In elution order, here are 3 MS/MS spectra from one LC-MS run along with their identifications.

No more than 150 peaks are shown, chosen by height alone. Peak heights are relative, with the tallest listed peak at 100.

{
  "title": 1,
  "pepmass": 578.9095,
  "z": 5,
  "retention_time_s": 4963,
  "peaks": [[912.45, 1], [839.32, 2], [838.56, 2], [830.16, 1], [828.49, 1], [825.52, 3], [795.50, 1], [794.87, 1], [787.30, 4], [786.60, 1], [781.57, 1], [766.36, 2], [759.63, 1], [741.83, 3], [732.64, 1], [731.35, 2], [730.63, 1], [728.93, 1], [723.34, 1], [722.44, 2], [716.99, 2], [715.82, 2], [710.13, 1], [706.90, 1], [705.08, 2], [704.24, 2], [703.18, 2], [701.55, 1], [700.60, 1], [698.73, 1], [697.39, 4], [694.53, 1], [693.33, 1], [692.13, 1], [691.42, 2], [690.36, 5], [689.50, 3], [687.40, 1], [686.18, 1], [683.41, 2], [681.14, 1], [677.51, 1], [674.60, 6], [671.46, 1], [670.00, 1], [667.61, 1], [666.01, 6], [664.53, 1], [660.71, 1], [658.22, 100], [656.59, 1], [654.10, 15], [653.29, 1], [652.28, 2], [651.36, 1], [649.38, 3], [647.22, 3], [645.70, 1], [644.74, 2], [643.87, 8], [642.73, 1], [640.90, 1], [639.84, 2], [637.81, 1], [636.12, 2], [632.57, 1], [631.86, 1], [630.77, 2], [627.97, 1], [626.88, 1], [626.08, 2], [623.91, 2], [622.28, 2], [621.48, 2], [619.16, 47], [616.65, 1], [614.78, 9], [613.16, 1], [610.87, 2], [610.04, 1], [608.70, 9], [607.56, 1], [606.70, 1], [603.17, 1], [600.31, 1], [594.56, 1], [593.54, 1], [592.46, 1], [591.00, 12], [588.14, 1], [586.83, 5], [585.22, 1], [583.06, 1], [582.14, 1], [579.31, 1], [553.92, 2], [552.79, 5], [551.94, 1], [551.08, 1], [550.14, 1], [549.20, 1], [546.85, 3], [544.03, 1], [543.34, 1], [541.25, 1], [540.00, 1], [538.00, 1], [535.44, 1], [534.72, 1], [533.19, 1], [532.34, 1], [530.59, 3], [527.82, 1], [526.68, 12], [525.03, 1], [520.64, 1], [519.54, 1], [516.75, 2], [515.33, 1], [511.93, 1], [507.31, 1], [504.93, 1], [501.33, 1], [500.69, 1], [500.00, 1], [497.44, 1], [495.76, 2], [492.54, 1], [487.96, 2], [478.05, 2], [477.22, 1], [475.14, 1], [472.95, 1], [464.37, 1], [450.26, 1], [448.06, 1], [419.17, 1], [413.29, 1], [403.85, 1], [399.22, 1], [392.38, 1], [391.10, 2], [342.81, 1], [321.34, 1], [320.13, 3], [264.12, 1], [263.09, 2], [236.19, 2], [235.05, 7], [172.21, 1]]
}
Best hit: DFGVLHRNEFSGALSGLTRVRRFQQ (confidence 0.99)
Monoisotopic mass: 2889.5110 Da; Error: +0.0 ppm; Bonds covered: 4 of 24; Protein match: Threonine--tRNA ligase, cytoplasmic (ths1, P87144); Organism: Schizosaccharomyces pombe; Stretches of unproven order: D1-F2, V4-R7, N8-L14, S15-Q25
Assigned peaks:
235.05,a2
263.09,b2
320.13,b3
608.70,y16^3 or b10^2
674.60,y11^2
825.52,b7

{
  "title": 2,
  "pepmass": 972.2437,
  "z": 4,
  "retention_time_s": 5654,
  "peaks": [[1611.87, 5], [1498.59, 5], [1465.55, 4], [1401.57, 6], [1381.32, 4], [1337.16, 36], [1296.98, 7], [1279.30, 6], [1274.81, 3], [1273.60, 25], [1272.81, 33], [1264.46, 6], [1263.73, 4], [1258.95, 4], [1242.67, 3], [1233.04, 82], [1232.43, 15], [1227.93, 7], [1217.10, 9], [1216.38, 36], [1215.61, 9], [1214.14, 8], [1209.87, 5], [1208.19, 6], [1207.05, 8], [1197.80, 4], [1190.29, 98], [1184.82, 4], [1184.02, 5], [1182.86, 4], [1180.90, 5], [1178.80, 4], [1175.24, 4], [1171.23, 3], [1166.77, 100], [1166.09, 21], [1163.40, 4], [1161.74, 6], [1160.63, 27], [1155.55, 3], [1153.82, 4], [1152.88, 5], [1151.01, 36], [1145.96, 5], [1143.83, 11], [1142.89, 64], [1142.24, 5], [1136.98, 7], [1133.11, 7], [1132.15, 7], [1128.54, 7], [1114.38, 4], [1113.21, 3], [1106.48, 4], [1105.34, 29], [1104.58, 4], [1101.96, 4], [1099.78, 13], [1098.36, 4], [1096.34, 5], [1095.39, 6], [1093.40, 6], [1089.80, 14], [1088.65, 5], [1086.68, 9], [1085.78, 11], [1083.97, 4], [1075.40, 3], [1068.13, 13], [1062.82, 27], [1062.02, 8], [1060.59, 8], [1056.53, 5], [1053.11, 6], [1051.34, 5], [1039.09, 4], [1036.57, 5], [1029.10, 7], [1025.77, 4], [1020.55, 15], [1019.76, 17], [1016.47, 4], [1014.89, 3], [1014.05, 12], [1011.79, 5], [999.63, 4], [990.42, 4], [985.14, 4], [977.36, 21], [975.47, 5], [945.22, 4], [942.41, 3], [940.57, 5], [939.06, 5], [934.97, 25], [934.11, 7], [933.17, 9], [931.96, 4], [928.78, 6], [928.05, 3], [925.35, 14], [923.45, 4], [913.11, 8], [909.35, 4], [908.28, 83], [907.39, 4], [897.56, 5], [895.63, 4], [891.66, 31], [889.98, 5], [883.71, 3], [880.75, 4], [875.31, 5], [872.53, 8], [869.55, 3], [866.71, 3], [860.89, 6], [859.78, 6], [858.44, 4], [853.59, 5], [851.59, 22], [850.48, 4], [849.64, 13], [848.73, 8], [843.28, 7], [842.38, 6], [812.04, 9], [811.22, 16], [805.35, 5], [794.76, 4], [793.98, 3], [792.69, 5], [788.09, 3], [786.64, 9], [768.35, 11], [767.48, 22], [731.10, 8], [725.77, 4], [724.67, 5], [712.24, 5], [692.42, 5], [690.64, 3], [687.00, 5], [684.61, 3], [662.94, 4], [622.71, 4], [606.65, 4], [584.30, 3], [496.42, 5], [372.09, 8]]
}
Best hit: DHPNRNAKVGLGLSLELPGSDEMIQQQQQQLAAQTA (confidence 0.99)
Monoisotopic mass: 3884.9439 Da; Error: +0.5 ppm; Bonds covered: 11 of 35; Protein match: Probable mitochondrial import receptor subunit tom40 (tom40, O13656); Organism: Schizosaccharomyces pombe; Stretches of unproven order: D1-A7, K8-G10, L11-E16, P18-E22, Q26-L31, T35-A36
Assigned peaks:
767.48,b22^3
805.35,b7
811.22,b23^3
851.59,b16^2
891.66,b25^3
908.28,b17^2
1019.76,b20-H2O^2 or b28^3
1089.80,b10
1142.89,b31^3
1151.01,b22^2
1190.29,b33^3
1216.38,b23^2
1233.04,b34^3
1272.81,b24^2
1337.16,b25^2

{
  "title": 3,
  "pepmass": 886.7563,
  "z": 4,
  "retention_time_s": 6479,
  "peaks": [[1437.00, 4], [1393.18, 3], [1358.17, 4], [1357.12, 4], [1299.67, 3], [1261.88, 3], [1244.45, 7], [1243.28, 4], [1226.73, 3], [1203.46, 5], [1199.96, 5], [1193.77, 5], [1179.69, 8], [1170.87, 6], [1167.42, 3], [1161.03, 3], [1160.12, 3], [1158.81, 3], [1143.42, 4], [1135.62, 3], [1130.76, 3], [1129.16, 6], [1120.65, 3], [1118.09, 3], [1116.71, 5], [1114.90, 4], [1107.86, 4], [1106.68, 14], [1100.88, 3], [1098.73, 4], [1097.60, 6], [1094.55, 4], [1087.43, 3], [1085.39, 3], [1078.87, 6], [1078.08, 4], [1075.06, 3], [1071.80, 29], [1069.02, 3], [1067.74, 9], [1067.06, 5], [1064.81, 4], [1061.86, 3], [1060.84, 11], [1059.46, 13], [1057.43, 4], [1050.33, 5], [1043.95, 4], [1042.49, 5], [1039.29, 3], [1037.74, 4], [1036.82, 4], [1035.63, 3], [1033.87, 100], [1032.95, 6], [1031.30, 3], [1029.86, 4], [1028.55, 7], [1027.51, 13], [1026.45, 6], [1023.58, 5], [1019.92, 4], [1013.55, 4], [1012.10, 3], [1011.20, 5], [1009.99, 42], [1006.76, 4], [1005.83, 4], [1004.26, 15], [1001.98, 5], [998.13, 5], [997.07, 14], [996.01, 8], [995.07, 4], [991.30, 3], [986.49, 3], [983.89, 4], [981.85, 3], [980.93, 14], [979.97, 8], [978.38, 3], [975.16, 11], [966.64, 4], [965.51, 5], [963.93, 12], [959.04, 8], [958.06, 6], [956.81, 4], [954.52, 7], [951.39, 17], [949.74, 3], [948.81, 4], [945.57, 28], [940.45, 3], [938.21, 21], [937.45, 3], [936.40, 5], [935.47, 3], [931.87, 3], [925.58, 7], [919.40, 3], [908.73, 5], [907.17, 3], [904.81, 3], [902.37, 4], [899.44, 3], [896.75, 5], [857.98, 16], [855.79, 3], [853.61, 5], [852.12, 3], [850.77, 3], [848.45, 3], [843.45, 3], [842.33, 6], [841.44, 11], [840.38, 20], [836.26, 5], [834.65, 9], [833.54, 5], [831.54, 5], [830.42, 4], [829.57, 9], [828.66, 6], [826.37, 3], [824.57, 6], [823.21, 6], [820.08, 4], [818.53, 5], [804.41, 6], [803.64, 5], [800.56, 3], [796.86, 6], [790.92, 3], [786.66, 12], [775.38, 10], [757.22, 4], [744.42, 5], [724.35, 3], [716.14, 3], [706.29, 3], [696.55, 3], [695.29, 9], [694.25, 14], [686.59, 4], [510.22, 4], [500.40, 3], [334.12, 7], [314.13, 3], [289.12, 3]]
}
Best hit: DAFIASEVLIKQIPRLLGPGLSKAGKFPSPVSHA (confidence 0.99)
Monoisotopic mass: 3542.9977 Da; Error: -0.5 ppm; Bonds covered: 10 of 33; Protein match: Large ribosomal subunit protein uL1B (rpl101, O74836); Organism: Schizosaccharomyces pombe; Stretches of unproven order: D1-F3, I4-S6, E7-I10, Q12-P14, R15-K23, G25-F27, P28-S29, P30-V31, S32-A34
Assigned peaks:
314.13,y3
334.12,b3
510.22,y5
694.25,y7
786.66,y23^3
840.38,b24^3
945.57,b17-H2O^2
951.39,y9-H2O
980.93,y28^3
1009.99,y20^2
1026.45,y10
1059.46,b10
1097.60,y11
1098.73,y11 M+1

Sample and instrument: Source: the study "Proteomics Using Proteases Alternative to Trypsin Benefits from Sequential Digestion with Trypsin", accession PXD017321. Taxonomy: Schizosaccharomyces pombe OY26. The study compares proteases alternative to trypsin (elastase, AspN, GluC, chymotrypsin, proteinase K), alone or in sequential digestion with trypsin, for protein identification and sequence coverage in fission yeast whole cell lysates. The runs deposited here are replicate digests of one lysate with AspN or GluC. Sample conditions: strain: oy26; material: whole cell lysate; extract: in-gel digest with AspN. The proteins were cleaved with Asp-N. Precursors were fragmented using CID; instrument: LTQ Orbitrap Elite. MS2 resolution: low (0.5 m/z tolerance).